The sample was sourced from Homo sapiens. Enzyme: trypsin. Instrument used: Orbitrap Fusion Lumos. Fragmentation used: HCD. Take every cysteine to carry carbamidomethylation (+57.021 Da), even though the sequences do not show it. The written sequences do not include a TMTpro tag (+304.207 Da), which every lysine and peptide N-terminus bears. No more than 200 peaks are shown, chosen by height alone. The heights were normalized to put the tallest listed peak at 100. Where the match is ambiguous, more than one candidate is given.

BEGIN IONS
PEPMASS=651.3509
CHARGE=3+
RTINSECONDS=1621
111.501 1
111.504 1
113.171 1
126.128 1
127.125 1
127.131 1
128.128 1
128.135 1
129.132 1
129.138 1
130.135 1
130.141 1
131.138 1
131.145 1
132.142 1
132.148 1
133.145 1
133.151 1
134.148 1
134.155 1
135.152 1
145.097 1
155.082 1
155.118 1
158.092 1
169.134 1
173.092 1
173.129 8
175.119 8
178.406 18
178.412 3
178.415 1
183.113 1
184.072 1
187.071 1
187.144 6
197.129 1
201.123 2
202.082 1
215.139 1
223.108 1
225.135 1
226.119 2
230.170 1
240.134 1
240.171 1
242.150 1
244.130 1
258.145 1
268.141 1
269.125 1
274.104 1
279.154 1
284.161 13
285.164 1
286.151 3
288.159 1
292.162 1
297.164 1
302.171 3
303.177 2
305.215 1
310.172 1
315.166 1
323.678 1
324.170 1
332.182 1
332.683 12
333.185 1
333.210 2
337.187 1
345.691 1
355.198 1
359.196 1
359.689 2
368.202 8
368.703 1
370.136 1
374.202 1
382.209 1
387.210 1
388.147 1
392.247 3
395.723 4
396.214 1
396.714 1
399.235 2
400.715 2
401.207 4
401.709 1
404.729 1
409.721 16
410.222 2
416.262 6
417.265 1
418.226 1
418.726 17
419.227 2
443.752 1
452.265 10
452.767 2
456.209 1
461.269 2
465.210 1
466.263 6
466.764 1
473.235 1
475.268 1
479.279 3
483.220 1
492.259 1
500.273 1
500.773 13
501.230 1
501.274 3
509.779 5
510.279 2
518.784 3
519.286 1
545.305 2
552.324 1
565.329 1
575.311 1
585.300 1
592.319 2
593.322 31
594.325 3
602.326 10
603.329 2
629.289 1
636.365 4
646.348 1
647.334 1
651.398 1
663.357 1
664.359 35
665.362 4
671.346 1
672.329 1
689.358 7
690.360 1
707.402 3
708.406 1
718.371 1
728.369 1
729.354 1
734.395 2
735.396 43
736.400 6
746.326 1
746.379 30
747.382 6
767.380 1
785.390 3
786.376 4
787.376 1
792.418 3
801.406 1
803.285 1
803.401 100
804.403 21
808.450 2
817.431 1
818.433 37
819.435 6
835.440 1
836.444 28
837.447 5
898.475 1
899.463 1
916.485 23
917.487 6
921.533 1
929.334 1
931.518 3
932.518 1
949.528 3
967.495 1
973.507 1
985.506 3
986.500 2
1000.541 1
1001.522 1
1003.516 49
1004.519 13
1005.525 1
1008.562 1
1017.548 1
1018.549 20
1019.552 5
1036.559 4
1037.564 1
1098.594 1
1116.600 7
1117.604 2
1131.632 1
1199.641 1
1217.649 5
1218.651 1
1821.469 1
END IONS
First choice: SSNAATISIGGSGELQR
Match probability: 0.99
Modified residues: only the fixed ones | Calculated monoisotopic mass: 1951.0295 Da | Error: +0.7 ppm | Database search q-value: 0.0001 | Protein: Tumor protein p73 (TP73, O15350) | Protein positions: 563-579 | Measured neutral mass: 1951.031 Da | Order taken from the database: L15-Q16
Assignments: 126.128 = reporter, 127.125 = reporter, 127.131 = reporter, 128.128 = reporter, 128.135 = reporter, 129.132 = reporter, 129.138 = reporter, 130.135 = reporter, 130.141 = reporter, 131.138 = reporter, 131.145 = reporter, 132.142 = reporter, 132.148 = reporter, 133.145 = reporter, 133.151 = reporter, 134.148 = reporter, 134.155 = reporter, 135.152 = reporter, 145.097 = int AT-CO, 155.082 = int AT-H2O, 158.092 = y1-NH3, 173.092 = int AT, 173.129 = int IS-CO, 175.119 = y1, 183.113 = int IS-H2O, 184.072 = int SN-H2O, 187.071 = int GE, 187.144 = int TI-CO, 197.129 = int TI-H2O, 201.123 = int IS, 202.082 = int SN, 215.139 = int TI, 226.119 = int AAT-H2O, 240.134 = int SIG-H2O, 242.150 = int LQ, 244.130 = int AAT, 258.145 = int SIG, 274.104 = int SGE, 284.161 = int TIS-H2O, 285.164 = int TIS-H2O 13C, 286.151 = y2-NH3, 302.171 = int TIS, 305.215 = intact tag, 315.166 = int SIGG, 392.247 = b1, 399.235 = y3-NH3, 416.262 = y3, 417.265 = y3 13C, 461.269 = b2-H2O, 479.279 = b2, 545.305 = y4, 565.329 = a3, 575.311 = b3-H2O, 585.300 = y5-NH3, 593.322 = b3, 594.325 = b3 13C, 602.326 = y5, 603.329 = y5 13C, 636.365 = a4, 646.348 = b4-H2O, 647.334 = b4-NH3, 664.359 = b4, 665.362 = b4 13C, 671.346 = y6-H2O, 672.329 = y6-NH3, 689.358 = y6, 690.360 = y6 13C, 707.402 = a5, 708.406 = a5 13C, 718.371 = b5-NH3, 728.369 = y7-H2O, 729.354 = y7-NH3, 735.396 = b5, 736.400 = b5 13C, 746.379 = y7, 747.382 = y7 13C, 785.390 = y8-H2O, 786.376 = y8-NH3, 787.376 = y8-NH3 13C, 803.401 = y8, 804.403 = y8 13C, 808.450 = a6, 818.433 = b6-H2O, 819.435 = b6-H2O 13C, 836.444 = b6, 837.447 = b6 13C, 898.475 = y9-H2O, 899.463 = y9-NH3, 916.485 = y9, 917.487 = y9 13C, 921.533 = a7, 931.518 = b7-H2O, 932.518 = b7-H2O 13C, 949.528 = b7, 985.506 = y10-H2O, 1003.516 = y10, 1004.519 = y10 13C, 1005.525 = y10 13C2, 1008.562 = a8, 1018.549 = b8-H2O, 1019.552 = b8-H2O 13C, 1036.559 = b8, 1037.564 = b8 13C, 1098.594 = y11-H2O, 1116.600 = y11, 1117.604 = y11 13C, 1131.632 = b9-H2O, 1199.641 = y12-H2O, 1217.649 = y12, 1218.651 = y12 13C